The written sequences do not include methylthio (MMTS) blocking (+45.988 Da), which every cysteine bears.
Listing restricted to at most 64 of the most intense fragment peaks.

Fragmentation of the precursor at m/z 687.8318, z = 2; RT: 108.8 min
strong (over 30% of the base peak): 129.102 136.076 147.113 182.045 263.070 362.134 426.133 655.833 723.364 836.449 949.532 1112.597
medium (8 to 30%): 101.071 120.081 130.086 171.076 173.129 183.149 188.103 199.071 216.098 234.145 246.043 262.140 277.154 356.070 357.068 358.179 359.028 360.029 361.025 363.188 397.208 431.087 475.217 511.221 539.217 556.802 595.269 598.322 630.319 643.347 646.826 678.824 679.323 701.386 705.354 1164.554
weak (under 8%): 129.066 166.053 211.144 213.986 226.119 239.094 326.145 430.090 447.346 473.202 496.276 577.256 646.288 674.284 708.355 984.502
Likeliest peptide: unidentified
Precursor neutral mass: 1373.649 Da

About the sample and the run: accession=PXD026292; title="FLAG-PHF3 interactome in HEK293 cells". The material is from Homo sapiens. Sample conditions: strain: HEK293T; material: cells (anti-FLAG immunoprecipitate); time: 48 h after transfection. Protease for the digest: trypsin. Mass spectrometer Q Exactive, fragmentation HCD.